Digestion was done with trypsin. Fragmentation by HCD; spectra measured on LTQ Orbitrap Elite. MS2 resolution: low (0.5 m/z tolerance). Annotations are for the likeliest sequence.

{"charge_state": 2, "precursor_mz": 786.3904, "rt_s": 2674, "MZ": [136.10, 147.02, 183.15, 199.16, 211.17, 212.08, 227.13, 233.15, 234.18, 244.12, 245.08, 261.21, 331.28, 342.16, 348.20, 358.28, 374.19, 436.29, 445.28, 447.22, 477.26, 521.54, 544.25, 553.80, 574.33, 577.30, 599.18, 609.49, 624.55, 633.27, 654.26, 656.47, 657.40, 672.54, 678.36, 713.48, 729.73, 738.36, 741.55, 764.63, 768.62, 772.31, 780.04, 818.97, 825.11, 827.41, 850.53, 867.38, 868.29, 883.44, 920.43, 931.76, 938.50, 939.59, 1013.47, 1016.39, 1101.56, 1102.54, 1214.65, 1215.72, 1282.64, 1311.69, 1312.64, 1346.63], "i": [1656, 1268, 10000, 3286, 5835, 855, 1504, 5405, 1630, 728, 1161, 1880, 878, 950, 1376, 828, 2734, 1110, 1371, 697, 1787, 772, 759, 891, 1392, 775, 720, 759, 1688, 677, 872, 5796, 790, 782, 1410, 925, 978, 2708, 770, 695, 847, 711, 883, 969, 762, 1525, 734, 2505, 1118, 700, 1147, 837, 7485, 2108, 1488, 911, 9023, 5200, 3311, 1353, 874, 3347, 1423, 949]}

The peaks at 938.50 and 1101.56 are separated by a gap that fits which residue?
The residue matching the gap of 163.06 is tyrosine (Y), residue mass 163.06.

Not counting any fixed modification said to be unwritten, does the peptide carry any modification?
The answer is no.

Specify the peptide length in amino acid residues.
It has 13 residues.

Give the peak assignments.
y1 +K 147.02, y2 +S 234.18, y3 +N 348.20, y4 +E 477.26, y5 +F 624.55, y6 +N 738.36, y7 +E 867.38, y8 +A 938.50, y9 +Y 1101.56, y10 +L 1214.65, y11 +P 1311.69, y11++ 656.47, b2 +LF 261.21, b3 +P 358.28, y3-NH3 331.28, y7-NH3 850.53, y8-H2O 920.43, b2-NH3 244.12, a2 233.15, Y immonium 136.10, y7 13C 868.29, y8 13C 939.59, y9 13C 1102.54, y10 13C 1215.72, y11 13C 1312.64

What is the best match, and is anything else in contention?
  LFPLYAENFENSK | 99%

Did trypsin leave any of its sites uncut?
There are none.

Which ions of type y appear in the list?
y1, y2, y3, y4, y5, y6, y7, y8, y9, y10 and y11.